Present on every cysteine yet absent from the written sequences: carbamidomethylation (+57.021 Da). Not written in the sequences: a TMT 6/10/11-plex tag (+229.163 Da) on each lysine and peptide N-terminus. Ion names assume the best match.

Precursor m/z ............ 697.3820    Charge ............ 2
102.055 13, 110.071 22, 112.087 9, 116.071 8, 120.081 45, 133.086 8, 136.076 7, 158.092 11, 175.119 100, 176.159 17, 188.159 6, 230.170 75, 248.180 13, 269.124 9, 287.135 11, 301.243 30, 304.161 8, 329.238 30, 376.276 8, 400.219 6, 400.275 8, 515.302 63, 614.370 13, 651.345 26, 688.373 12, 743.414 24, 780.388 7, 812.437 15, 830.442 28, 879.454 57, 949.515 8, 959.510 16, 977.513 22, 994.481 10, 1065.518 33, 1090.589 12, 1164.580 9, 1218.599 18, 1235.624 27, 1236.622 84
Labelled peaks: 175.119 -> y1, 304.161 -> y2, 651.345 -> y5, 780.388 -> y6, 879.454 -> y7, 994.481 -> y8, 1065.518 -> y9, 329.238 -> b1, 400.275 -> b2, 515.302 -> b3, 614.370 -> b4, 743.414 -> b5, 830.442 -> b6, 977.513 -> b7, 1090.589 -> b8, 158.092 -> y1-NH3, 287.135 -> y2-NH3, 400.219 -> y3-NH3, 812.437 -> b6-H2O, 959.510 -> b7-H2O, 301.243 -> a1, 949.515 -> a7, 688.373 -> precursor-H2O(2+), 102.055 -> imm. E, 112.087 -> imm. R-NH3, 120.081 -> imm. F, 230.170 -> whole tag
Interpretation: VADVESFIER
Est. probability: 0.99
PTMs: only the fixed ones; Molecular formula: C59[13C]4H101N14[15N]O20; Mass error: +3.1 ppm; Explained intensity: 75%; Protein's organism: Nematostella vectensis; Neutral mass: 1392.749 Da; Order taken from the database: none

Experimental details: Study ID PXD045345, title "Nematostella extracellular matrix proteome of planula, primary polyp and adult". Source organism: Nematostella vectensis. Sample conditions: material: decellularized mesoglea (extracellular matrix). The sample was digested using trypsin. The instrument used was Q Exactive.